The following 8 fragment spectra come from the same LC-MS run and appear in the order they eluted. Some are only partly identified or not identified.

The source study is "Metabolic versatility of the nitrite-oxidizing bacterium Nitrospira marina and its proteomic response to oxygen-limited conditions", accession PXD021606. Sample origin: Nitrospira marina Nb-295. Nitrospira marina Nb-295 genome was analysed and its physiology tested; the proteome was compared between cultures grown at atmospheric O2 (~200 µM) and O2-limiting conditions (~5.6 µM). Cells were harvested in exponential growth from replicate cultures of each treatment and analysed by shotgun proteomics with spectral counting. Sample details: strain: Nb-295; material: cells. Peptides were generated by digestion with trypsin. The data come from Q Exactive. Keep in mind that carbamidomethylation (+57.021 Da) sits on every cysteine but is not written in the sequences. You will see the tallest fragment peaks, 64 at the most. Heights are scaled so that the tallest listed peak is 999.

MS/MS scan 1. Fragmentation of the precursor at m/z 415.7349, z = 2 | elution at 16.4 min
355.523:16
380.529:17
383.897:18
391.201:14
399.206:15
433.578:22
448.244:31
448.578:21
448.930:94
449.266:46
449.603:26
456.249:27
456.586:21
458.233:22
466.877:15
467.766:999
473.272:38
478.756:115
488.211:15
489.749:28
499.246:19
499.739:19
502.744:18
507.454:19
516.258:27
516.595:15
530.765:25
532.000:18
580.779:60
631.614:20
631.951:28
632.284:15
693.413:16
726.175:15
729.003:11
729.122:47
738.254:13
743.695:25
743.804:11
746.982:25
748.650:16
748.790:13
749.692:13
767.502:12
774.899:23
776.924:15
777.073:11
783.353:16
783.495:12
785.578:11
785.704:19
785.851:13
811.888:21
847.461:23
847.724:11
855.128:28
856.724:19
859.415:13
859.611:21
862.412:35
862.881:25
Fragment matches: no ion series assigned
ID: unknown

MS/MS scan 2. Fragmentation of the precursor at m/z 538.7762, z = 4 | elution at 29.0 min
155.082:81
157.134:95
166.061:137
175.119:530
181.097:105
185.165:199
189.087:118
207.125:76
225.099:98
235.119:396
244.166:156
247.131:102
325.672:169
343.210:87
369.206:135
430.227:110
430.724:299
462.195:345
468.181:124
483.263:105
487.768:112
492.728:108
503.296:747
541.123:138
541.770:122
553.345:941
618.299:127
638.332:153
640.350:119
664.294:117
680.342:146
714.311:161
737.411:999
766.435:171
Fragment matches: no ion series assigned
ID: none found

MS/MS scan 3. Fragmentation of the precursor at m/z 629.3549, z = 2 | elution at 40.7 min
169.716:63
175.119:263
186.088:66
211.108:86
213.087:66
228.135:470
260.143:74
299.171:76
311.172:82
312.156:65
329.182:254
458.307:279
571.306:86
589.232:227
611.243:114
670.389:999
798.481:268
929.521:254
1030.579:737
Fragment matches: no ion series assigned
ID: unassigned

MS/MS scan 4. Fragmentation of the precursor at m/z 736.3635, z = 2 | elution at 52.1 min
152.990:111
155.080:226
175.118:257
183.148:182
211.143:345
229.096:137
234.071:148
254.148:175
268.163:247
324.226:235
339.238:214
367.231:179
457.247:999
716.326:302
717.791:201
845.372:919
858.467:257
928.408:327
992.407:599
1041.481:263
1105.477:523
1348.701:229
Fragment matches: no ion series assigned
ID: unassigned

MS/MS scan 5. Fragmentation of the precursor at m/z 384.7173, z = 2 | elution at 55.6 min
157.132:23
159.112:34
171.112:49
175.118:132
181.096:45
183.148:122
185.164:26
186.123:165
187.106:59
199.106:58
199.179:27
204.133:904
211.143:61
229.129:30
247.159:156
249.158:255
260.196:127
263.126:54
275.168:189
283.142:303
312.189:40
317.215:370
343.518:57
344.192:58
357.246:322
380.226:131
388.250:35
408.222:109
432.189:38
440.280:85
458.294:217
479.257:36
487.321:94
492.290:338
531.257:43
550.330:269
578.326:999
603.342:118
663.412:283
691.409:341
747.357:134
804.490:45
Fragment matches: no ion series assigned
ID: no peptide assigned

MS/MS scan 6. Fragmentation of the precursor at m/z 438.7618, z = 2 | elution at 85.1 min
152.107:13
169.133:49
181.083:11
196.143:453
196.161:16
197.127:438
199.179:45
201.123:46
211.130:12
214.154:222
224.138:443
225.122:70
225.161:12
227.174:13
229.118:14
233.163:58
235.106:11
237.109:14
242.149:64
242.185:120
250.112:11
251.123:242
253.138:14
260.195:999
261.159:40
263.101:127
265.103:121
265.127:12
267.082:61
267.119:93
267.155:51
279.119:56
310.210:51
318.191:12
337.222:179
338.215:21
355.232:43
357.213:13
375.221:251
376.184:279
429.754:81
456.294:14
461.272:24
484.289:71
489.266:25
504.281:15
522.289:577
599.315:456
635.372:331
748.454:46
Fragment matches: y2 260.195, y3 375.221, y4 522.289, y5 635.372, y5^2 318.191, y6 748.454, b2 242.149, b3 355.232, y2-H2O 242.185, y3-H2O 357.213, y4-H2O 504.281, y4-NH3^2 253.138, b2-H2O 224.138, b2-NH3 225.122, b3-H2O 337.222, b4-H2O 484.289, b5-H2O 599.315, a2 214.154, prec-H2O^2 429.754, int. LI-CO 199.179, int. DL-CO 201.123, int. LI 227.174, int. DL 229.118, int. IF-CO 233.163, int. FD-CO 235.106, int. IF 261.159, int. FD 263.101, int. IFD 376.184, int. LIFD 489.266
ID: QLIFDLK
Confidence: 85%

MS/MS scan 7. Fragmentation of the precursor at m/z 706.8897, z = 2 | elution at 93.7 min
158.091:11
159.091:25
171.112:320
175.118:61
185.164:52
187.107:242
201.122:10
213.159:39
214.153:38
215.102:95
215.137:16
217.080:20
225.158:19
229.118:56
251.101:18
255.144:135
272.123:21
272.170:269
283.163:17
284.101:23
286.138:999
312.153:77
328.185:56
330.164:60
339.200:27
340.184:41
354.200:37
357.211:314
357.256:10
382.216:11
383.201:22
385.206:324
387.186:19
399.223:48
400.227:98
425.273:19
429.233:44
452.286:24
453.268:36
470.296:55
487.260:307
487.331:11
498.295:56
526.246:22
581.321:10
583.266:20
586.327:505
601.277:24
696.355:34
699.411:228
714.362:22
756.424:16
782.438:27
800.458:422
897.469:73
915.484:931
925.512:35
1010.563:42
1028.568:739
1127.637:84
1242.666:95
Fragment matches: y1 175.118, y6 800.458, y8 1028.568, y9 1127.637, y10 1242.666, b2 171.112, b3 286.138, b4 385.206, y1-NH3 158.091, y8-H2O 1010.563, a4 357.211, int. DV-CO 187.107, int. LD-CO 201.122, int. DV 215.102, int. LD 229.118, int. DVP 312.153, int. LDV 328.185
ID: GLDVPMLERLNR
Confidence: 25%

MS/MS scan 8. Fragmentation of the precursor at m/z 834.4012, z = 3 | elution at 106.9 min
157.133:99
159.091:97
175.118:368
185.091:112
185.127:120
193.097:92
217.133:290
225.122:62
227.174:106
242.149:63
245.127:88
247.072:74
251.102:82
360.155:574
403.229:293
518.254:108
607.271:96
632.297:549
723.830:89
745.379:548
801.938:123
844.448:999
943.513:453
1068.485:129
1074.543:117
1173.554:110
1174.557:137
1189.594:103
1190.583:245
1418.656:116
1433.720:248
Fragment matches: y1 175.118, y3 403.229, y4 518.254, y5 632.297, y6 745.379, y7 844.448, y8 943.513, y9 1074.543, y10 1189.594, y12 1433.720, b5 607.271, b10 1068.485, a2 193.097, int. PF-CO 217.133, int. PF 245.127, int. DM 247.072, int. PFD 360.155
ID: GYKEEGTTTTPFDMVVLNDLDR
Confidence: 99%